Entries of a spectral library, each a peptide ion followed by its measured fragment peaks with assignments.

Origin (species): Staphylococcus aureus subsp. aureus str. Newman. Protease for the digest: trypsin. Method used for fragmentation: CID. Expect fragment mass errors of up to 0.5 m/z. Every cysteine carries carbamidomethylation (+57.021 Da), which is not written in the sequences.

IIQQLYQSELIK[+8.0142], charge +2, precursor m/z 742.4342
BEGIN PEAKS
353.22 ... 7%
355.22 ... 8% (b3)
381.39 ... 5% (y3)
466.38 ... 6% (b4-NH3)
483.32 ... 10% (b4)
510.39 ... 6% (y4)
516.14 ... 6%
519.33 ... 5%
568.51 ... 7% (a5)
579.47 ... 8%
595.43 ... 10%
596.45 ... 33% (b5)
597.40 ... 23%
611.65 ... 10%
613.45 ... 8%
620.44 ... 61% (y10-H2O++)
627.59 ... 7%
628.78 ... 6%
629.46 ... 40% (y10++)
662.71 ... 7%
679.36 ... 5%
683.69 ... 9%
685.79 ... 12%
688.15 ... 5%
699.32 ... 5%
706.46 ... 11%
707.45 ... 9%
714.44 ... 10%
719.66 ... 10%
720.55 ... 5%
721.63 ... 6%
724.45 ... 76%
725.49 ... 32% (y6)
727.33 ... 6%
730.54 ... 6%
733.15 ... 21%
759.60 ... 6% (b6)
801.09 ... 13%
842.83 ... 19%
843.62 ... 6%
866.60 ... 19%
869.89 ... 4%
870.67 ... 6%
878.39 ... 10%
879.23 ... 5%
887.51 ... 21% (b7)
888.58 ... 100% (y7)
889.36 ... 5%
913.77 ... 8%
916.24 ... 15%
970.80 ... 12%
974.65 ... 5% (b8)
980.79 ... 27%
985.59 ... 8%
1001.69 ... 28% (y8)
1006.38 ... 6%
1020.25 ... 6%
1103.61 ... 7% (b9)
1112.74 ... 5% (y9-NH3)
1129.73 ... 32% (y9)
1216.81 ... 8% (b10)
1240.86 ... 6%
1257.79 ... 17% (y10)
1329.85 ... 16% (b11)
END PEAKS
How sure: firm

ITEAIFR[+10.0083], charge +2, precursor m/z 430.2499
BEGIN PEAKS
142.08 ... 6%
152.11 ... 2%
185.20 ... 2%
187.11 ... 12% (a2)
197.17 ... 3% (b2-H2O)
215.11 ... 22% (b2)
253.07 ... 2%
326.21 ... 8% (b3-H2O)
332.27 ... 8% (y2)
342.15 ... 1%
344.34 ... 3% (b3)
373.87 ... 5% (y6++)
387.34 ... 2%
387.97 ... 1%
397.12 ... 1%
399.32 ... 1%
402.46 ... 2%
407.13 ... 3%
408.29 ... 2%
409.23 ... 7%
411.25 ... 6%
412.40 ... 4%
413.37 ... 3%
415.24 ... 8% (b4)
416.54 ... 1%
417.48 ... 4%
419.80 ... 1%
421.33 ... 67% (precursor-H2O++)
422.25 ... 2%
445.37 ... 12% (y3)
477.60 ... 1%
486.55 ... 1%
492.72 ... 3%
510.38 ... 2% (b5-H2O)
515.50 ... 2%
516.46 ... 22% (y4)
518.68 ... 1%
528.30 ... 5% (b5)
529.36 ... 2% (b5 isotope)
538.73 ... 2%
542.62 ... 5%
543.48 ... 1%
610.41 ... 1%
644.62 ... 8%
645.47 ... 100% (y5)
646.11 ... 5%
675.48 ... 2%
728.61 ... 1%
745.56 ... 2%
746.53 ... 22% (y6)
756.60 ... 3%
END PEAKS
How sure: firm

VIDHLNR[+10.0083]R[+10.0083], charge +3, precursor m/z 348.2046
BEGIN PEAKS
185.19 ... 13% (y1)
186.17 ... 1%
213.19 ... 4% (b2)
315.42 ... 2% (y7+++)
328.21 ... 1%
330.36 ... 3%
336.66 ... 2%
338.40 ... 2%
339.51 ... 5%
358.28 ... 19% (y5++)
406.73 ... 4% (y6-H2O++)
407.33 ... 1%
415.82 ... 100% (y6++)
463.22 ... 2%
472.38 ... 45% (y7++)
END PEAKS
How sure: good

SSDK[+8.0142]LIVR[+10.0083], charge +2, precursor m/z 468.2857
BEGIN PEAKS
137.15 ... 8%
155.10 ... 5%
167.10 ... 5%
185.22 ... 16% (y1)
208.14 ... 11%
215.16 ... 4%
226.14 ... 52%
234.22 ... 6%
243.15 ... 11%
252.09 ... 7%
266.25 ... 6% (y2-H2O)
272.12 ... 8% (b3-H2O)
284.31 ... 17% (y2)
286.22 ... 4%
290.18 ... 5% (b3)
314.45 ... 9%
323.81 ... 26% (y5++)
325.22 ... 9%
346.89 ... 12%
353.27 ... 20%
355.30 ... 7%
372.58 ... 4%
373.29 ... 6%
381.14 ... 28%
381.84 ... 4%
396.44 ... 5%
397.31 ... 53% (y3)
402.53 ... 4%
405.34 ... 4%
408.32 ... 5% (b4-H2O)
415.98 ... 10% (y7-H2O++)
424.12 ... 4%
424.91 ... 24% (y7++)
426.25 ... 6% (b4)
428.34 ... 5%
432.16 ... 10%
433.37 ... 4%
436.62 ... 4%
440.39 ... 5%
441.71 ... 35%
442.47 ... 4%
444.27 ... 19%
445.03 ... 4%
450.35 ... 67%
451.48 ... 5%
452.38 ... 4%
456.06 ... 6%
459.17 ... 99% (precursor-H2O++)
459.81 ... 17%
460.62 ... 6%
509.34 ... 4%
510.47 ... 100% (y4)
511.51 ... 8% (y4 isotope)
516.27 ... 4%
521.43 ... 11% (b5-H2O)
539.38 ... 15% (b5)
593.54 ... 5%
646.57 ... 25% (y5)
652.43 ... 12% (b6)
692.56 ... 12%
693.54 ... 6%
751.61 ... 10% (b7)
760.49 ... 6%
761.64 ... 20% (y6)
END PEAKS
How sure: firm

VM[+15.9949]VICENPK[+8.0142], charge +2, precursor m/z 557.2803
BEGIN PEAKS
166.00 ... 13%
230.01 ... 5%
247.05 ... 27% (b2)
252.11 ... 3% (y2)
282.18 ... 2%
288.15 ... 8%
289.17 ... 4%
298.20 ... 2%
346.15 ... 20% (b3)
360.18 ... 3%
366.23 ... 5% (y3)
426.51 ... 2%
431.33 ... 6% (a4)
434.09 ... 2%
442.46 ... 4%
447.18 ... 2%
459.21 ... 9% (b4)
471.91 ... 4%
483.14 ... 2%
484.06 ... 2%
486.26 ... 2%
493.04 ... 2%
495.32 ... 7% (y4)
500.10 ... 3%
503.64 ... 2%
507.75 ... 18% (y8++)
514.32 ... 2%
516.39 ... 2%
521.26 ... 2%
522.05 ... 2%
525.30 ... 27%
527.51 ... 2%
530.71 ... 3%
532.04 ... 2%
533.71 ... 2%
534.55 ... 9%
535.49 ... 3%
536.58 ... 2%
539.34 ... 19%
540.32 ... 7%
542.00 ... 3%
544.92 ... 7%
548.08 ... 27% (precursor-H2O++)
548.88 ... 5%
619.38 ... 3% (b5)
654.45 ... 3%
655.36 ... 37% (y5)
697.65 ... 2%
722.33 ... 3%
730.53 ... 3%
748.41 ... 4% (b6)
767.46 ... 5%
768.43 ... 51% (y6)
816.34 ... 3%
823.37 ... 2%
824.36 ... 8%
825.36 ... 17%
826.40 ... 3%
853.50 ... 2%
862.60 ... 4%
866.50 ... 7%
867.51 ... 100% (y7)
868.50 ... 2% (y7 isotope)
1014.50 ... 2% (y8)
END PEAKS
How sure: firm

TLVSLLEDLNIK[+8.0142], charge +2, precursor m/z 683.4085
BEGIN PEAKS
215.19 ... 7% (b2)
268.21 ... 4% (y2)
282.15 ... 3%
314.23 ... 10% (b3)
365.23 ... 4% (y3-NH3)
379.16 ... 9%
381.32 ... 2%
382.26 ... 23% (y3)
383.24 ... 4%
397.16 ... 14%
401.24 ... 4% (b4)
413.30 ... 3%
478.35 ... 4% (y4-NH3)
486.26 ... 5% (a5)
492.32 ... 6%
495.36 ... 10% (y4)
496.32 ... 24% (b5-H2O)
510.39 ... 4%
514.33 ... 16% (b5)
532.16 ... 4%
567.42 ... 7%
570.20 ... 4%
576.35 ... 27% (y10++)
599.45 ... 4% (a6)
609.32 ... 27%
610.48 ... 29% (y5)
616.49 ... 4%
627.42 ... 23% (b6)
639.44 ... 5%
655.40 ... 3%
661.63 ... 3%
665.40 ... 4%
668.44 ... 7%
674.31 ... 10% (precursor-H2O++)
674.99 ... 3%
720.75 ... 2%
726.40 ... 3%
738.45 ... 20% (b7-H2O)
739.42 ... 84% (y6)
740.10 ... 4%
756.59 ... 11% (b7)
797.32 ... 5%
798.22 ... 9%
833.22 ... 3%
834.53 ... 3% (y7-H2O)
835.59 ... 3% (y7-NH3)
851.57 ... 10%
852.50 ... 100% (y7)
853.12 ... 9%
871.48 ... 14% (b8)
882.88 ... 7%
965.72 ... 22% (y8)
966.60 ... 7%
967.67 ... 3%
984.02 ... 3%
984.68 ... 12% (b9)
1034.78 ... 6% (y9-H2O)
1051.70 ... 9%
1052.65 ... 74% (y9)
1098.69 ... 9% (b10)
1133.78 ... 3% (y10-H2O)
1150.66 ... 3%
1151.75 ... 44% (y10)
1211.77 ... 18% (b11)
END PEAKS
How sure: firm